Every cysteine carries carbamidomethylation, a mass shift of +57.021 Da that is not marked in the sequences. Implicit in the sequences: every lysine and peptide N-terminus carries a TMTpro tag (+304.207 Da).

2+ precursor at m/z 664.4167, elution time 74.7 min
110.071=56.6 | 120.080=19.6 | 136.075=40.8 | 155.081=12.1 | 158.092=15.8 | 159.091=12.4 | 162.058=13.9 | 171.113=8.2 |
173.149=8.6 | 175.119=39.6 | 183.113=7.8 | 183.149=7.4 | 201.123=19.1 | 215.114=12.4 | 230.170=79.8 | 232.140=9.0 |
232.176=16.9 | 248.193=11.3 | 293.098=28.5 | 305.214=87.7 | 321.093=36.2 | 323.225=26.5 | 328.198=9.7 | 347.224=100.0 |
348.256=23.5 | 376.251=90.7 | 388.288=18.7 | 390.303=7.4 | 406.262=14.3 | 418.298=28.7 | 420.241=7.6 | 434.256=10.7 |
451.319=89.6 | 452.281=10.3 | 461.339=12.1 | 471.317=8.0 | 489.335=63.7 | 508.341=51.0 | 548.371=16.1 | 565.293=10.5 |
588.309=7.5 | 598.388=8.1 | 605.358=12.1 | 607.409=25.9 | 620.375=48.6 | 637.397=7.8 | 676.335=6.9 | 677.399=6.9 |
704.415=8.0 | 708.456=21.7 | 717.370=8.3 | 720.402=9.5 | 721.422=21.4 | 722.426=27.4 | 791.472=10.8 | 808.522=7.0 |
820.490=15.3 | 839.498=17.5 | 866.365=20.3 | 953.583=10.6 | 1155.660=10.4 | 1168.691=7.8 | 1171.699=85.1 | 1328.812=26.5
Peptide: ALMTVGK - secure
Chemical formula: C47[13C]14H108N10[15N]4O15S
Monoisotopic mass: 1326.8190 Da
Share of listed intensity explained: 36%
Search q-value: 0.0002
Organism: Mus musculus
Measured neutral mass: 1326.819 Da
Order taken from the database: none
What each peak is: {"305.21": "whole tag", "348.26": "a1", "376.25": "b1", "451.32": "y1", "461.34": "a2", "489.34": "b2", "508.34": "y2", "607.41": "y3", "620.38": "b3", "708.46": "y4", "721.42": "b4", "820.49": "b5", "839.50": "y5"}

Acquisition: Sampled organism(s): Mus musculus. Recorded for this sample: material: chondrocytes; extract: total protein (unenriched); fraction: 09. Proteolytic enzyme: trypsin. MS instrument: Orbitrap Fusion Lumos.